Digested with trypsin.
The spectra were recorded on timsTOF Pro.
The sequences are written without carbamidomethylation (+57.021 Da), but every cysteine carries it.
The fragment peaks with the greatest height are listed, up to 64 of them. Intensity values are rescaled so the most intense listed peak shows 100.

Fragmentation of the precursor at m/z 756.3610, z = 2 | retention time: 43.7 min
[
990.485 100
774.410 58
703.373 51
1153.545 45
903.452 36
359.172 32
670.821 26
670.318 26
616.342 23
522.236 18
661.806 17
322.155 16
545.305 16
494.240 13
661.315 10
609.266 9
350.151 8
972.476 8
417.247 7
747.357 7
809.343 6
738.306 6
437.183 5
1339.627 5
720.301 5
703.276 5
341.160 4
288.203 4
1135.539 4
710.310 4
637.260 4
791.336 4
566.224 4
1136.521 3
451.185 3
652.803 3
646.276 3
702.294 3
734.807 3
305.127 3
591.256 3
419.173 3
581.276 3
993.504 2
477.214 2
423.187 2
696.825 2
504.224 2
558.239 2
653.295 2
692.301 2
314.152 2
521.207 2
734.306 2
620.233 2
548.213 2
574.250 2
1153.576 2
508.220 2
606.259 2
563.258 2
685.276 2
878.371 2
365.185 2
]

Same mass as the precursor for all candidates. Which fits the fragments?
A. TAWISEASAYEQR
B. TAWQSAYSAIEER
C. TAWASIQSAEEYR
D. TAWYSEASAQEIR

D (TAWYSEASAQEIR).

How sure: secure
Peak identities:
y9 990.485
y7 774.410
y6 703.373
y10 1153.545
y8 903.452
b3 359.172
y11++ 13C 670.821
y11++ 670.318
y5 616.342
b4 522.236
y11-NH3++ 661.806
int(WY-CO) 322.155
y4 545.305
a4 494.240
y11-H2O++ 661.315
b5 609.266
int(WY) 350.151
y9-H2O 972.476
y3 417.247
parent-H2O++ 747.357
b7 809.343
b6 738.306
int(WYS) 437.183
y11 1339.627
b6-H2O 720.301
b3-H2O 341.160
y2 288.203
y10-H2O 1135.539
a6 710.310
b7-H2O 791.336
int(WYSE) 566.224
y10-NH3 1136.521
int(YSEA) 451.185
b5-H2O 591.256
int(WYS-H2O) 419.173
y12-H2O++ 696.825
b4-H2O 504.224
int(AWYS) 508.220
b8-H2O 878.371